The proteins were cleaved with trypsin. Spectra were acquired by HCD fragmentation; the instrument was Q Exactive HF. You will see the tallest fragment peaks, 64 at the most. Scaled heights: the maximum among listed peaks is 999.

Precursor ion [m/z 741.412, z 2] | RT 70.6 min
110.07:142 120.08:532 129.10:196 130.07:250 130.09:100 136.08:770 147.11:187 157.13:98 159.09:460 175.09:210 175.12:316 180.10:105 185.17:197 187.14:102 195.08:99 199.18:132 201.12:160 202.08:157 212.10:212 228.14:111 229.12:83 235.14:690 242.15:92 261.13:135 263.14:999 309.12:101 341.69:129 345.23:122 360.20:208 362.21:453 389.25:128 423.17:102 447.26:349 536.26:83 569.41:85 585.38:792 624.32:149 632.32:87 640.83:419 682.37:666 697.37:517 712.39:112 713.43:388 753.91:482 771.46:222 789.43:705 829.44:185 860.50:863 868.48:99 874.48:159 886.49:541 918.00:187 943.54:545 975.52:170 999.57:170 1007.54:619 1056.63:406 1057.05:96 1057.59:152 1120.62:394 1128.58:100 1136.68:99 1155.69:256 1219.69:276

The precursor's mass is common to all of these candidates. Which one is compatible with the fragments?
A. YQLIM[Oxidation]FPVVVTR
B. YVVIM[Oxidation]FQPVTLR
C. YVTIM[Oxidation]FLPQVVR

B, peptide YVVIM[Oxidation]FQPVTLR. Matched fragment ions of the b and y series: 1 for A, 9 for B and 3 for C.

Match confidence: 99%
Labelled peaks: 263.14 b2, 860.50 y7, 136.08 imm(Y), 235.14 a2, 1007.54 y8, 943.54 y8-64, 120.08 imm(F), 362.21 b3, 1056.63 y9-64, 1120.62 y9, 713.43 y6, 175.12 y1, 1219.69 y10, 1155.69 y10-64, 360.20 VIM[Oxidation] internal, 389.25 y3, 423.17 M[Oxidation]FQ internal